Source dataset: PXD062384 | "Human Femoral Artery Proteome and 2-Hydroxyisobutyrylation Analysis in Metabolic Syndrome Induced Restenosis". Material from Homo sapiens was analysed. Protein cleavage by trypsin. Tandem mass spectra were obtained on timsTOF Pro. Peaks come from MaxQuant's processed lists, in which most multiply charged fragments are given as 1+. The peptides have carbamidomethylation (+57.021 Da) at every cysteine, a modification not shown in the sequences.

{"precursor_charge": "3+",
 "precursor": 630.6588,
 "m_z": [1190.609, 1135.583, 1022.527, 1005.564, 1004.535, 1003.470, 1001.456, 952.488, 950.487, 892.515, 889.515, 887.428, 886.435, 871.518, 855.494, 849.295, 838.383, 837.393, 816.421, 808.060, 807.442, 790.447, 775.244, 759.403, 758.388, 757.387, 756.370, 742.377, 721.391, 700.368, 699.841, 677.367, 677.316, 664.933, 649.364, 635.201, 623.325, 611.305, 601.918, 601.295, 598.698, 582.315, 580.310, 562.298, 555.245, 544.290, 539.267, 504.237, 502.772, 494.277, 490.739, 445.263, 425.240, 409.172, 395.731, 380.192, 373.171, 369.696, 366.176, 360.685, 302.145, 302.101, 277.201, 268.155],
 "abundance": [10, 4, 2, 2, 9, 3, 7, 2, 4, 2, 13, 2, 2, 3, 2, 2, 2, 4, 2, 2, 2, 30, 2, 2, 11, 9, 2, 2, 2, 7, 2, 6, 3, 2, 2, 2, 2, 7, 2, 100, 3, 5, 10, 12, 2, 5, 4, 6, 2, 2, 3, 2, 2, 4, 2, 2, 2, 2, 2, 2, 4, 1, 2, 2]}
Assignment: EHLSLPLVDEGVPEEAR
Match confidence: almost certain
Calculated monoisotopic mass: 1888.9531 Da | Precursor error: +0.8 ppm | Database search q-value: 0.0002 | Residues the ladder does not order: E1-L3, S4-L5, E15-R17
Peak labels:
504.237	y4
601.295	y5
700.368	y6
757.387	y7
886.435	y8
1001.456	y9
380.192	b3
580.310	b5
677.367	b6
790.447	b7
395.731	b7++
889.515	b8
445.263	b8++
1004.535	b9
502.772	b9++
1190.609	b11
758.388	b14++
562.298	b5-H2O
871.518	b8-H2O
649.364	a6
302.101	internal DEG
425.240	internal PLVD
611.305	internal PLVDEG